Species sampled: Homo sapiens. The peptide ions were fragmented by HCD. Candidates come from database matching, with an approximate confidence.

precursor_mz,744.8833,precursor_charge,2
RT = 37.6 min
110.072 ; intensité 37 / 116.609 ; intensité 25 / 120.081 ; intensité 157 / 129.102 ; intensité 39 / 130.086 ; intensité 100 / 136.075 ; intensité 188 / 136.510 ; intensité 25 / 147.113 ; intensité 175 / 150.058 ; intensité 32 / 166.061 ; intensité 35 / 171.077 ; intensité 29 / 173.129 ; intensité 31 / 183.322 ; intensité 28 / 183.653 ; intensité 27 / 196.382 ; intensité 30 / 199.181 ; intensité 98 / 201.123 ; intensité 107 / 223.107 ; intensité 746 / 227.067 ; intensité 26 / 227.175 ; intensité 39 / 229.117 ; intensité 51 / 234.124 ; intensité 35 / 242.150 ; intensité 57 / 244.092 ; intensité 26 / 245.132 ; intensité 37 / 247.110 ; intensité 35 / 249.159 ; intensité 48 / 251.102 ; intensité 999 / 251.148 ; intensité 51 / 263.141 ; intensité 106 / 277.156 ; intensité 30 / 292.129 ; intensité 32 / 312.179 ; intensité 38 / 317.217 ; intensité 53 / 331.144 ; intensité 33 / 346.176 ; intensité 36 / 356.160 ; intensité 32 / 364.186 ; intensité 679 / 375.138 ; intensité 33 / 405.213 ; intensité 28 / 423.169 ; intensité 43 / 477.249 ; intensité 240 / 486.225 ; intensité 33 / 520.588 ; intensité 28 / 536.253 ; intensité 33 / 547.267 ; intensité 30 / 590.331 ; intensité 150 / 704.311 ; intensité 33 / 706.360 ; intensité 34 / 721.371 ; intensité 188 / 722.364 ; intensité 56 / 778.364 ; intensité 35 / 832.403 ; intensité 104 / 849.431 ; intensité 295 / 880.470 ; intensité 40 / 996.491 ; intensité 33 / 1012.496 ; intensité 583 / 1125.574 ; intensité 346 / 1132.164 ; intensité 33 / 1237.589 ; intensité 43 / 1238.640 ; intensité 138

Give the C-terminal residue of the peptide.
The residue is lysine (K).

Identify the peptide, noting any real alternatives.
SYLLYQMLC(cam)GIK
Reliability: 99%

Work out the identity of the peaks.
y1-H2O at 129.10, y1-NH3 at 130.09, immonium Y at 136.08, y1 at 147.11, int LL-CO at 199.18, a2 at 223.11, int LL at 227.18, int ML at 245.13, int YL-CO at 249.16, b2 at 251.10, int YL at 277.16, int YQ at 292.13, y3 at 317.22, int LC(cam)G at 331.14, b3-H2O at 346.18, b3 at 364.19, int LYQ at 405.21, int YQM at 423.17, y4 at 477.25, int LYQM at 536.25, y5 at 590.33, y6 at 721.37, y7-NH3 at 832.40, y7 at 849.43, y8 at 1012.50, y9 at 1125.57

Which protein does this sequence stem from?
Mitogen-activated protein kinase 8 (MAPK8, P45983), residues 129 to 140; it is shared, with other genes numbering 2.